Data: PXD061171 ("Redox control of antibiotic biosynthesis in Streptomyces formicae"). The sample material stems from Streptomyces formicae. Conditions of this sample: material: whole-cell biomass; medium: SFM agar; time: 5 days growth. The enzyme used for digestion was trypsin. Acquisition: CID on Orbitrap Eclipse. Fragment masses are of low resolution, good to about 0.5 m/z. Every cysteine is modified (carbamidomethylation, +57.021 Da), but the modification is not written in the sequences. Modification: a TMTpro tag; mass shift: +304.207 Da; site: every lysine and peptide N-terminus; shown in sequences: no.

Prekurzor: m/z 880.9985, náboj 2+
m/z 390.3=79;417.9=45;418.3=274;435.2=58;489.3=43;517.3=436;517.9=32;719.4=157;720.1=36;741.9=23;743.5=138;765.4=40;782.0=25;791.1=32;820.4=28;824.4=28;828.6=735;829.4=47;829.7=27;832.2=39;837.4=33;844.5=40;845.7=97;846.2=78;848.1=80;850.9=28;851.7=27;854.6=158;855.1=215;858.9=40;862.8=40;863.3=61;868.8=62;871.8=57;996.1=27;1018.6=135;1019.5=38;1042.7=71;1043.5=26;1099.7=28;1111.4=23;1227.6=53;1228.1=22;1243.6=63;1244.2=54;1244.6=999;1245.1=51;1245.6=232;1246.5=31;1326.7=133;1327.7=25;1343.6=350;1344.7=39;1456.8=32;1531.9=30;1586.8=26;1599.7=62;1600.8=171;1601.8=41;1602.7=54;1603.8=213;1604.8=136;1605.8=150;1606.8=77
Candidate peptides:
#1 LVPEGIEGQVPYR 99%
Modified residues: only the fixed ones; Elemental formula: C74[13C]7H130N18[15N]2O23; Calculated mass: 1759.9793 Da; Intensity explained: 47%; Protein's organism: Streptomyces formicae
Peak labels: {"1244.6": "y11", "517.3": "b2", "1343.6": "y12", "418.3": "b1", "719.4": "y6", "743.5": "b4", "1018.6": "y9", "1326.7": "b10", "848.1": "y7", "390.3": "a1", "1042.7": "b7", "435.2": "y3", "489.3": "a2", "1344.7": "y12 isotope", "1019.5": "y9 isotope", "1099.7": "b8", "1586.8": "b12", "1043.5": "b7 isotope", "1327.7": "b10 isotope"}